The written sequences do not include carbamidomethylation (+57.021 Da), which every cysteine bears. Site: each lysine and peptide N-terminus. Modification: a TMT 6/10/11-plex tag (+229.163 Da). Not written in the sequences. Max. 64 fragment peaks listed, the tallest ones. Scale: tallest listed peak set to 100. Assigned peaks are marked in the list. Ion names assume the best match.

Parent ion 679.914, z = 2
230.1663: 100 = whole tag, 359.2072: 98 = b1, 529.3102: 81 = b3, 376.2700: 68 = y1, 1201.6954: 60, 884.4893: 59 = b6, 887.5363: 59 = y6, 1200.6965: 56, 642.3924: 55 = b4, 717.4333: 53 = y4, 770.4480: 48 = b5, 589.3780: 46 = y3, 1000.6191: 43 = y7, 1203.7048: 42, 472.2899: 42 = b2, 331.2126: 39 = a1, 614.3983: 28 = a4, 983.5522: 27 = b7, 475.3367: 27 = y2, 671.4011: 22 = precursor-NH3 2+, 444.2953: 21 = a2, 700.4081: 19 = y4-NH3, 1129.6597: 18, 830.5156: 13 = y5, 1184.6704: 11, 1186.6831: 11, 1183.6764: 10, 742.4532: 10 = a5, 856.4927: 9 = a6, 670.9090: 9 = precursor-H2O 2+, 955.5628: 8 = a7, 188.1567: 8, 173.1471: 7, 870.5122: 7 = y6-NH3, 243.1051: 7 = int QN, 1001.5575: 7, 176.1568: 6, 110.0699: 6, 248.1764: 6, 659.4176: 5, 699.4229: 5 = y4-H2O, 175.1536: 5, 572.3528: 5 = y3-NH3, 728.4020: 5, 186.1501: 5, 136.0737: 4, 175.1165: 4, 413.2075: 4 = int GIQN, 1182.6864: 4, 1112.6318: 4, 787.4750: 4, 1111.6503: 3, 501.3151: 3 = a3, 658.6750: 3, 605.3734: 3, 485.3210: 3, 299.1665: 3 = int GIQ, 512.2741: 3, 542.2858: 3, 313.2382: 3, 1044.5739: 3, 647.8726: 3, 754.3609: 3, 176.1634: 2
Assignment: EIGIQNVK [99%]
Modifications: only the fixed ones
Measured neutral mass: 1357.813 Da
Order taken from the database: none

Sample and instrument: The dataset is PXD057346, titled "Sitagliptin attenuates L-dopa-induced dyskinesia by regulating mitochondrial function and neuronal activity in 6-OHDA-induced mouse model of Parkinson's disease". Sample: Mus musculus. The sample: run type: fraction series; material: striatum; mixed conditions: vehicle + L-dopa and sitagliptin + L-dopa; fraction: fraction 01. Proteins were proteolysed with trypsin. Mass spectrometer Orbitrap Exploris 240, fragmentation HCD.